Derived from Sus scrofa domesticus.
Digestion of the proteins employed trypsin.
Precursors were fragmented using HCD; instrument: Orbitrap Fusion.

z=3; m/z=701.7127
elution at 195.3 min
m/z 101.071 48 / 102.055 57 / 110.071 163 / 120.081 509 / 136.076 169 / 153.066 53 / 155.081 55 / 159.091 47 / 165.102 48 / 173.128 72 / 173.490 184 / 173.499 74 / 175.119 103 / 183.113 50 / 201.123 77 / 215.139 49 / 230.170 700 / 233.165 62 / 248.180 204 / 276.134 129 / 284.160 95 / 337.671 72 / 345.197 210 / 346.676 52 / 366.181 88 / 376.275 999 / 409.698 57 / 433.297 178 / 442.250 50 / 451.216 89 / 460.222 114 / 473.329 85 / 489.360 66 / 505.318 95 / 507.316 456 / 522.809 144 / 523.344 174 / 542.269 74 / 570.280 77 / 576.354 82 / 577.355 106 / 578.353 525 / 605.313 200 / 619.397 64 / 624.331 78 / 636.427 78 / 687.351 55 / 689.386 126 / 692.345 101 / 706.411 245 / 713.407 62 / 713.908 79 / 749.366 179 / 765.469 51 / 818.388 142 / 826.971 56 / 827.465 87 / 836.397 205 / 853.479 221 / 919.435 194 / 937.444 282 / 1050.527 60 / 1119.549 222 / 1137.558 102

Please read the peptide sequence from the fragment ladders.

Precursor record: m/z 701.7127 | charge 3+ | neutral mass 2102.116 Da.

y fragments, read from the C-terminus, starting with one water and one proton (19.018):
y1 376.275: +357.257 = K(+229.16)
y2 507.316: +131.041 = M
y3 578.353: +71.037 = A
y4 706.411: +128.058 = Q
y5 853.479: +147.068 = F
MH+ exceeds the last y ion by 1249.64, corresponding to an unassigned stretch

b-ion ladder, read starting at the N-terminus, from a single proton (1.007):
b1 345.197: +344.190 = D with the terminal +229.16
b2 442.250: +97.053 = P
b3 605.313: +163.063 = Y
b4 692.345: +87.032 = S
b5 749.366: +57.021 = G
b6 836.397: +87.031 = S
b7 937.444: +101.047 = T
b8 1050.527: +113.083 = L/I
b9 1137.558: +87.031 = S

Across the two ladders, b 1137.558 to the complement of y 853.479: 113.09 = L/I

Matched peptide: (+229.16)-DPYSGSTISLFQAMK(+229.16). Calculated mass: 2102.112 Da. The mass differences alone cannot distinguish L from I.

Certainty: very strong
Explained peaks: 101.071 -> immonium Q, 120.081 -> immonium F, 136.076 -> immonium Y, 173.128 -> int IS-CO, 183.113 -> int IS-H2O, 201.123 -> int IS, 215.139 -> int TI, 230.170 -> intact tag, 276.134 -> int FQ, 345.197 -> b_1+, 376.275 -> y_1+, 442.250 -> b_2+, 507.316 -> y_2+, 578.353 -> y_3+, 605.313 -> b_3+, 689.386 -> y_4-NH3+, 692.345 -> b_4+, 706.411 -> y_4+, 749.366 -> b_5+, 818.388 -> b_6-H2O+, 836.397 -> b_6+, 853.479 -> y_5+, 919.435 -> b_7-H2O+, 937.444 -> b_7+, 1050.527 -> b_8+, 1119.549 -> b_9-H2O+, 1137.558 -> b_9+